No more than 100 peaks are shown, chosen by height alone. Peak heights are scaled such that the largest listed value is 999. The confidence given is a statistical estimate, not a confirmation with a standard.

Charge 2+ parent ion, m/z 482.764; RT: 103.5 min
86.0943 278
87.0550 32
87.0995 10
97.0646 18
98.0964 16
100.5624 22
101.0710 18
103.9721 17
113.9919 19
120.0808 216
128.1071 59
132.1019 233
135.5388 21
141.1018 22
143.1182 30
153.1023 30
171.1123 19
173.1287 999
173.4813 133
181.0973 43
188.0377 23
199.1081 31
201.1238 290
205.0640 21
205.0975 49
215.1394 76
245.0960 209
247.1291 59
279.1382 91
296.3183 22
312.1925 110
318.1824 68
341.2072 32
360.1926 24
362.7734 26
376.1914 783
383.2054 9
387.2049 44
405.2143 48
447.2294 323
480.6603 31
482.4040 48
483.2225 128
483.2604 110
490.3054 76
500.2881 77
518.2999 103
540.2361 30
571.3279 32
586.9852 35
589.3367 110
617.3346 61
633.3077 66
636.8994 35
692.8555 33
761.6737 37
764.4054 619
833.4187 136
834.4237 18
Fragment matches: y1 (132.1019), y2 (279.1382), y3 (376.1914), y4 (447.2294), y6 (617.3346), y7 (764.4054), b2 (201.1238), b4 (405.2143), b5 (518.2999), b6 (589.3367), b8 (833.4187), y2-64 (215.1394), y3-64 (312.1925), b4-18 (387.2049), b5-18 (500.2881), b6-18 (571.3279), a2 (173.1287), a5 (490.3054), internal GL-28 (143.1182), internal GL (171.1123), internal FG (205.0975), internal PM(ox) (245.0960), internal IFG (318.1824), immonium F (120.0808), b8 iso1 (834.4237)
Ranking:
  SIFGLAPM(ox)L [confident]
PTMs: oxidation on M8
Bond coverage: 7 of 8
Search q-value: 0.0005
From protein: Alkaline phosphatase, tissue-nonspecific isozyme (ALPL, P05186)
Residues: 394-402
Neutral mass: 963.513 Da

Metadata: The origin of the sample is Homo sapiens. Sample conditions: run type: fraction series; strain: SK-N-MC expressing HLA-A*02:01; material: cells; health: Ewing sarcoma; treatment: untreated; extract: HLA class I peptides (bb7.2 immunoprecipitation); fraction: 8. There was no protease digestion in this experiment. Source instrument: Orbitrap Fusion.